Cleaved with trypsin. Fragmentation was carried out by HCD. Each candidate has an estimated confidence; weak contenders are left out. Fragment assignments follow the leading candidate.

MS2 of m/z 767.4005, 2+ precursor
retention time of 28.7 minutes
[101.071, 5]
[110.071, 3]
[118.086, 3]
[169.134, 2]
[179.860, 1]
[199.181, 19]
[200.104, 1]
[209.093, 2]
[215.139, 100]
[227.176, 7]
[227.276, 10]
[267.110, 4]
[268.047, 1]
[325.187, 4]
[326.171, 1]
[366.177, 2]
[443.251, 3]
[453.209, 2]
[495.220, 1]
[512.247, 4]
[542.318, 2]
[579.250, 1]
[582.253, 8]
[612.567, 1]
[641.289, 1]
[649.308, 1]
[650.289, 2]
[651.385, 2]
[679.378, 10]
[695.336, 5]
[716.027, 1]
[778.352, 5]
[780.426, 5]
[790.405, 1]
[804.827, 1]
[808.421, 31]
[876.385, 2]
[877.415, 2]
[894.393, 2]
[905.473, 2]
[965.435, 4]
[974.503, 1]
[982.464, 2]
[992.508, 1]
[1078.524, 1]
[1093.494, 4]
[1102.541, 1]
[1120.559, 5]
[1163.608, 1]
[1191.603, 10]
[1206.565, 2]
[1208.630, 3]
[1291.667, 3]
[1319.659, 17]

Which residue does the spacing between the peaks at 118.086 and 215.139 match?
They sit 97.053 apart, and that matches proline (P) (residue mass 97.053).

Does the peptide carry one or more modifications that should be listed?
No modification to report.

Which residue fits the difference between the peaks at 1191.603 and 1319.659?
The spacing of 128.056 matches glutamine (Q), whose residue mass is 128.059.

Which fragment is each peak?
118.086 y1; 215.139 y2; 1206.565 y11; 227.176 b2; 443.251 b4; 542.318 b5; 679.378 b6; 808.421 b7; 905.473 b8; 992.508 b9; 1120.559 b10; 1191.603 b11; 1319.659 b12; 325.187 y3-H2O; 326.171 y3-NH3; 790.405 b7-H2O; 974.503 b9-H2O; 199.181 a2; 651.385 a6; 780.426 a7; 1163.608 a11; 1291.667 a12; 200.104 internal QA; 267.110 internal HE; 366.177 internal VHE; 453.209 internal TDVH; 512.247 internal PSQAQ; 101.071 imm(Q); 110.071 imm(H)

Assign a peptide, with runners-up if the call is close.
IITDVHEPSQAQPV [0.99]

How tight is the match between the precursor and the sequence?
The error is +1.9 ppm relative to the theoretical m/z of 767.3990.

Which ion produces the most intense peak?
You are looking at y2 at m/z 215.139, which corresponds to the last 2 residues (PV), charge 1+.

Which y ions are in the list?
y1, y2 and y11.

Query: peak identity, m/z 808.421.
Peak m/z 808.421 -> b7: the first 7 residues (IITDVHE), charge 1+.